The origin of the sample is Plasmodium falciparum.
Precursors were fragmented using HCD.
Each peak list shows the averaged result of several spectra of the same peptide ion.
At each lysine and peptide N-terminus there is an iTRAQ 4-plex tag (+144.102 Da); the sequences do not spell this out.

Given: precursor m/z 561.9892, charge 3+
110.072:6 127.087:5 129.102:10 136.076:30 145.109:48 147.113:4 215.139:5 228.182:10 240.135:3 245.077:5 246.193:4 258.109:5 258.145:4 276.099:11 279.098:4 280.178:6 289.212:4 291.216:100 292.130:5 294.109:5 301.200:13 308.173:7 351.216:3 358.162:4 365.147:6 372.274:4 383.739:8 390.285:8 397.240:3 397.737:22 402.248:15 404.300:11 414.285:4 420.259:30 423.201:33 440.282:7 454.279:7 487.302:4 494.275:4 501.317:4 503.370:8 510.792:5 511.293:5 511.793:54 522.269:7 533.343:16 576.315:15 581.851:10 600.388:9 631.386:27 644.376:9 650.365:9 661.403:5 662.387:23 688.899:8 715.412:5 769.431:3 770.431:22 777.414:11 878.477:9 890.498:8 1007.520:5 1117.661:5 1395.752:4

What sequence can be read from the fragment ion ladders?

The precursor at m/z 561.9892, charge 3+, has a neutral mass of 1682.946 Da.

With water plus a proton (19.018) as the starting point, the y ladder from the C-terminus reads:
y1 291.216: +272.198 = K(+144.10)
y2 420.259: +129.043 = E
y3 533.343: +113.084 = L/I
y4 662.387: +129.044 = E
y5 777.414: +115.027 = D
y6 890.498: +113.084 = L/I
The gap from the last y ion to the whole peptide (MH+) is 793.46, which corresponds to a gap (residues unknown)

Take a proton (1.007) as the start and read the b series from the N-terminus:
b1 308.173: +307.166 = Y with the terminal +144.10
b2 423.201: +115.028 = D
b3 522.269: +99.068 = V

b 522.269 plus y 890.498 differs from the neutral mass plus two protons by 272.19 = K(+144.10)

Answer: the peptide is YDVKLDEIEK, with calculated mass 1682.946 Da. The ladders do not distinguish L from I.

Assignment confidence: very high, 99%
What each peak is: 136.076 is imm Y, 145.109 is tag ion, 245.077 is internal-DE, 280.178 is a1+, 291.216 is y1+, 308.173 is b1+, 358.162 is internal-LDE, 372.274 is internal-VK, 397.737 is b4++, 402.248 is y2-H2O+, 420.259 is y2+, 423.201 is b2+, 454.279 is b5++, 487.302 is internal-DVK, 494.275 is a3+, 501.317 is internal-KLD, 511.793 is b6++, 522.269 is b3+, 533.343 is y3+, 576.315 is b7++, 581.851 is y7++, 600.388 is internal-DVKL, 631.386 is y8++, 644.376 is y4-H2O+, 662.387 is y4+, 688.899 is y9++, 777.414 is y5+, 890.498 is y6+